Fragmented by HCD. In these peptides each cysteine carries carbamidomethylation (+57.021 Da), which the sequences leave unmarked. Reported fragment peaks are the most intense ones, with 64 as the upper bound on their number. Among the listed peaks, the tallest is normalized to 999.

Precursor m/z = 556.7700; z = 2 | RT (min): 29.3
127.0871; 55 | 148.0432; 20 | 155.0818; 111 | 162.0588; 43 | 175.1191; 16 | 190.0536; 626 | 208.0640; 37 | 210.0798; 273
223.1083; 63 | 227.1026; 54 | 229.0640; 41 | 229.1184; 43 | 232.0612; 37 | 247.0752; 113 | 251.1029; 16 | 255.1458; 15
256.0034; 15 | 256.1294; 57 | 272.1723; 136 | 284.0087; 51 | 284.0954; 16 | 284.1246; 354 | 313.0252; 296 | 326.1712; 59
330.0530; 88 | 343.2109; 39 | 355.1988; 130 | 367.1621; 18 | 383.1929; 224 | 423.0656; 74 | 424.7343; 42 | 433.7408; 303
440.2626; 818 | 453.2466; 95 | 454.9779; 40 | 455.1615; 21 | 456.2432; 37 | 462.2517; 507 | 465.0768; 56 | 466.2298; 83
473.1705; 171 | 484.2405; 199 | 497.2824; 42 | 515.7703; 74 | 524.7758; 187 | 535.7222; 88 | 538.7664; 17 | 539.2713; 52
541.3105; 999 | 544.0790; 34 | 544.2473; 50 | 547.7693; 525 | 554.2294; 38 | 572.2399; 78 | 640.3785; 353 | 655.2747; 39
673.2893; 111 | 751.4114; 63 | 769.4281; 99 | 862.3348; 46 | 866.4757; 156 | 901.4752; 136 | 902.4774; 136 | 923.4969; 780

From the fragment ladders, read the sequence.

A precursor at m/z 556.7700 with charge 2+ means a neutral mass of 1111.525 Da.

The y ladder begins at 19.018 (water plus a proton) and is read from the C-terminus:
y1 175.1191: +156.1013 = R
y2 272.1723: +97.0532 = P
y3 343.2109: +71.0386 = A
y4 440.2626: +97.0517 = P
y5 541.3105: +101.0479 = T
y6 640.3785: +99.0680 = V
y7 769.4281: +129.0496 = E
y8 866.4757: +97.0476 = P
y9 923.4969: +57.0212 = G
Remaining mass between the last y ion and MH+: 189.04 = M(+15.99) with the terminal +42.01

b ladder from the N-terminus, baseline proton = 1.007:
b1 190.0536: +189.0463 = M(+15.99) with the terminal +42.01
b2 247.0752: +57.0216 = G
b4 473.1705: +226.0953 = possibly E + P
b5 572.2399: +99.0694 = V
b6 673.2893: +101.0494 = T

Result: [+42.0106]-M[+15.9949]GPEVTPAPR, 1111.533 Da (calculated).

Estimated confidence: 90%
Labelled peaks: y1 175.1191, y2 272.1723, y3 343.2109, y4 440.2626, y5 541.3105, y6 640.3785, y7 769.4281, y8 866.4757, y8++ 433.7408, y9 923.4969, y9++ 462.2517, b1 190.0536, b2 247.0752, b4 473.1705, b5 572.2399, b6 673.2893, y2-NH3 255.1458, y7-H2O 751.4114, y8-H2O++ 424.7343, y9-H2O++ 453.2466, b2-H2O 229.0640, b4-H2O 455.1615, b5-H2O 554.2294, b6-H2O 655.2747, a1 162.0588, a5 544.2473, prec-CH4SO++ 524.7758, prec-H2O++ 547.7693, int(GP-CO) 127.0871, int(GP) 155.0818, int(PE) 227.1026, int(EV) 229.1184, int(GPE) 284.1246, int(PEV) 326.1712, int(GPEV) 383.1929